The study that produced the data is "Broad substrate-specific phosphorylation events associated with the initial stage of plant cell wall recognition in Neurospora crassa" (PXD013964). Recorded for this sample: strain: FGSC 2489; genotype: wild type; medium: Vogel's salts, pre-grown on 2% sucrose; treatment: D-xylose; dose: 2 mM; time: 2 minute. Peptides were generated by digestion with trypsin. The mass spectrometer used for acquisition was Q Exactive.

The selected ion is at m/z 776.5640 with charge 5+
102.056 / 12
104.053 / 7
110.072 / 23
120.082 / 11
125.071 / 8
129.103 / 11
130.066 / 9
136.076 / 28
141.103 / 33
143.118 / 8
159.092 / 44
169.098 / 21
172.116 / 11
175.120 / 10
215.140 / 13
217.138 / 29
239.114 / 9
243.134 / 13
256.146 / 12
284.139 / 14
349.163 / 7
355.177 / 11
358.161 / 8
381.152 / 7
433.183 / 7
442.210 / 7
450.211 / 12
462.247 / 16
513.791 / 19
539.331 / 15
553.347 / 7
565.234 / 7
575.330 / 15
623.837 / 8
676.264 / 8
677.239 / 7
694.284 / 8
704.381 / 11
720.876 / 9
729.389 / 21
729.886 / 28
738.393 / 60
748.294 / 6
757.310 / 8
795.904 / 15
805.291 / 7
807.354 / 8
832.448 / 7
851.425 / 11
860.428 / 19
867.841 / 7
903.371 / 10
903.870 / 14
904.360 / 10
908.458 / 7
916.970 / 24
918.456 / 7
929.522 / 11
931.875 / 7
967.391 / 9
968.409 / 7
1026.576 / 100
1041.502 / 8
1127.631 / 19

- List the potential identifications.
  APWSMDDNLVHC(+57.02)SYEAGILEDPNHTPPKELWTR [99%]

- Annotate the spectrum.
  {"102.056": "immonium E", "104.053": "immonium M", "110.072": "immonium H", "136.076": "immonium Y", "141.103": "a2", "159.092": "immonium W", "169.098": "b2", "175.120": "y1", "215.140": "int. LE-CO", "239.114": "int. HT", "243.134": "int. LE", "256.146": "int. PW-CO", "284.139": "int. PW", "349.163": "int. PNH", "355.177": "b3", "358.161": "int. LED", "442.210": "b4", "450.211": "int. PNHT", "462.247": "y3", "513.791": "y8²⁺", "575.330": "y4", "623.837": "y10-H2O²⁺", "704.381": "y5", "729.389": "y12-H2O²⁺", "729.886": "y12-NH3²⁺", "738.393": "y12²⁺", "757.310": "b13²⁺", "795.904": "y13²⁺", "851.425": "y14-H2O²⁺", "860.428": "y14²⁺", "903.371": "b15²⁺", "903.870": "b15²⁺ isotope", "908.458": "y15-NH3²⁺", "916.970": "y15²⁺", "929.522": "y7", "967.391": "b17²⁺", "1026.576": "y8", "1127.631": "y9"}